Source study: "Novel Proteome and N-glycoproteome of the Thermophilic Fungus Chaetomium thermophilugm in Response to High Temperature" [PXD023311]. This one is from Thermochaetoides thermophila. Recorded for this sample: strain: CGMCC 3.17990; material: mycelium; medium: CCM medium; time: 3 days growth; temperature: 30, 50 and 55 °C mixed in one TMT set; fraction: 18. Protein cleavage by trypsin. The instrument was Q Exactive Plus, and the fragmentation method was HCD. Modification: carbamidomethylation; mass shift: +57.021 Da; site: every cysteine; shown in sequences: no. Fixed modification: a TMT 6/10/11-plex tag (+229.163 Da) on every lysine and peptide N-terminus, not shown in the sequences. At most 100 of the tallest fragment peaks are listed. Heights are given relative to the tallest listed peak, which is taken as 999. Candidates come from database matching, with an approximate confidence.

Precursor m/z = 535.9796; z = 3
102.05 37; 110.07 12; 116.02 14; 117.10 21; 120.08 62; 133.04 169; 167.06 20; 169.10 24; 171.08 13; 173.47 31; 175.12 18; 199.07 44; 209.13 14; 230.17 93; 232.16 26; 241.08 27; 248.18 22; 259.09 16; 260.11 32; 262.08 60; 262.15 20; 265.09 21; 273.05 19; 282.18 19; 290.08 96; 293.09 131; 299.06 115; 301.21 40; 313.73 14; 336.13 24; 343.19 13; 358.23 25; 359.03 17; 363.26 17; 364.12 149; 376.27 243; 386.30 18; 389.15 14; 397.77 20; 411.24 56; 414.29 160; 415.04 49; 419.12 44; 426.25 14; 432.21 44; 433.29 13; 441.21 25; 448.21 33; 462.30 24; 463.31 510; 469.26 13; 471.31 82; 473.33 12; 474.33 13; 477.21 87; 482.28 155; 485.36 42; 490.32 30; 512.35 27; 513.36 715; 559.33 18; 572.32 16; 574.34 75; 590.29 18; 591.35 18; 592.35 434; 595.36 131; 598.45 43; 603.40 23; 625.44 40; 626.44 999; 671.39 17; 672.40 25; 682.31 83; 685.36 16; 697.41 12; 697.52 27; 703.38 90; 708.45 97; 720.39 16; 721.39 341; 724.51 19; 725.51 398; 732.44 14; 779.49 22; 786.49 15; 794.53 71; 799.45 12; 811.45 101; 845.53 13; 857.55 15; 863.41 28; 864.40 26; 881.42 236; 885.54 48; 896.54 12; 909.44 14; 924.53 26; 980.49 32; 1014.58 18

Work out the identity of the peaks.
| m/z | ion |
|---|---|
| 376.27 | y1 +K |
| 463.31 | y2 +S |
| 232.16 | y2(2+) |
| 592.35 | y3 +E |
| 721.39 | y4 +E |
| 881.42 | y5 +C |
| 441.21 | y5(2+) |
| 980.49 | y6 +V |
| 301.21 | b1 +A |
| 414.29 | b2 +L |
| 513.36 | b3 +V |
| 626.44 | b4 +I |
| 725.51 | b5 +V |
| 885.54 | b6 +C |
| 1014.58 | b7 +E |
| 574.34 | y3-H2O |
| 703.38 | y4-H2O |
| 863.41 | y5-H2O |
| 864.40 | y5-NH3 |
| 432.21 | y5-H2O(2+) |
| 386.30 | a2 |
| 485.36 | a3 |
| 598.45 | a4 |
| 697.52 | a5 |
| 857.55 | a6 |
| 241.08 | internal EE-H2O |
| 259.09 | internal EE |
| 260.11 | internal VC |
| 262.08 | internal CE-CO |
| 290.08 | internal CE |
| 389.15 | internal VCE |
| 419.12 | internal CEE |
| 102.05 | E immonium |
| 133.04 | C(cam) immonium |
| 230.17 | cleaved tag |

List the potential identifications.
  ALVIVCEESK, 99%

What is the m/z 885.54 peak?
What appears at m/z 885.54 is b6, namely the first 6 residues (ALVIVC), charge 1+.